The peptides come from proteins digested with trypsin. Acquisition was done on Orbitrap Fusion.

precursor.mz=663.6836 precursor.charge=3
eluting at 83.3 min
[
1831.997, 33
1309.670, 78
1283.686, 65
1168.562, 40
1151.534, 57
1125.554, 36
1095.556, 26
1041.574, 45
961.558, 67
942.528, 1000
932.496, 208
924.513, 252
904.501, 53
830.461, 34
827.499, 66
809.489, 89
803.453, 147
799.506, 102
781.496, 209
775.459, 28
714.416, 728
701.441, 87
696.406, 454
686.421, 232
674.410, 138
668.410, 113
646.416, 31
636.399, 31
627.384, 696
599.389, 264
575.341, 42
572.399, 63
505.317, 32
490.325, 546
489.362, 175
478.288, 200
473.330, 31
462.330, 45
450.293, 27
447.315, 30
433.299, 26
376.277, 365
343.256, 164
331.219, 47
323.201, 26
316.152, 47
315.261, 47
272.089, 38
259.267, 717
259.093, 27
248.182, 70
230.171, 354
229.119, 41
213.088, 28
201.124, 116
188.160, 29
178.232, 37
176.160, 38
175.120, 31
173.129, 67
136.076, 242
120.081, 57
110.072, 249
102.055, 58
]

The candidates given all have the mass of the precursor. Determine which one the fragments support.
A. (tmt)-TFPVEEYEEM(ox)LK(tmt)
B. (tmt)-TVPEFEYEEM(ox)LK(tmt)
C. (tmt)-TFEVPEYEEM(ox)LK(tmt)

A

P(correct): 99%
Marked peaks:
376.277  y1
230.171  intact tag
136.076  immonium Y
932.496  b6
478.288  b2
489.362  y2
803.453  b5
674.410  b4
701.441  y4-CH4SO
572.399  y3-CH4SO
102.055  immonium E
120.081  immonium F
904.501  a6
331.219  b1
575.341  b3
646.416  a4
636.399  y3
775.459  a5
450.293  a2
1095.556  b7